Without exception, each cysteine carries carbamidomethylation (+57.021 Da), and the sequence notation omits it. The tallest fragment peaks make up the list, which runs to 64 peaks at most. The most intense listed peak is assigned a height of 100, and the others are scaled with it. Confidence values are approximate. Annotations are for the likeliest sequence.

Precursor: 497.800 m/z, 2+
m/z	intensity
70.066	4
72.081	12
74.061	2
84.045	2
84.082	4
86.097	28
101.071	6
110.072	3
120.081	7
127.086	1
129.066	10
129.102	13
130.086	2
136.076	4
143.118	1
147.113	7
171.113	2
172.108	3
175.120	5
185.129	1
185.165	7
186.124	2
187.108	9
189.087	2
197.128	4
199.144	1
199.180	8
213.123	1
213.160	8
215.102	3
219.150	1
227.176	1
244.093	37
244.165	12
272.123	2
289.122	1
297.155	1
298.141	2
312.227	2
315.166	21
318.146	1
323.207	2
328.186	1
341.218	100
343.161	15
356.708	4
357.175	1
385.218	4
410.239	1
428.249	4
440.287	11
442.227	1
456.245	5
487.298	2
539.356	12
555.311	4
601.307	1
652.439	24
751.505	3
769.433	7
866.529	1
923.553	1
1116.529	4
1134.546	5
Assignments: y1 147.113; y2 244.165; y3 341.218; y4 440.287; y5 539.356; y6 652.439; y7 751.505; y8 866.529; y9 923.553; b2 129.066; b3 244.093; b4 343.161; b5 456.245; b6 555.311; y1-H2O 129.102; y1-NH3 130.086; y3-H2O 323.207; a2 101.071; a4 315.166; a5 428.249; internal VI-CO 185.165; internal DV-CO 187.108; internal VP 197.128; internal VV 199.144; internal VI 213.160; internal DV 215.102; internal GDV 272.123; internal VIV 312.227; internal DVI 328.186; immonium P 70.066; immonium V 72.081; immonium K-NH3 84.082; immonium L/I 86.097
Proposed sequence: AGDVIVVPPK
Probability correct: 99%
Elemental formula: C46H79N11O13 | Calculated mass: 993.5859 Da | Bonds covered: 9 of 9 | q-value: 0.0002

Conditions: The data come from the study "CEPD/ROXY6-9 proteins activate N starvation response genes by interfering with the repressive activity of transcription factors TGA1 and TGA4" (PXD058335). The material is from Arabidopsis thaliana. Sample conditions: strain: Col-0; material: root; treatment: biotin 150 µM, 1 h; extract: streptavidin pull-down of biotinylated proteins. Proteins were digested with trypsin. MS instrument: Q Exactive HF. Fragment m/z values are singly charged equivalents where a charge could be assigned, and as recorded otherwise.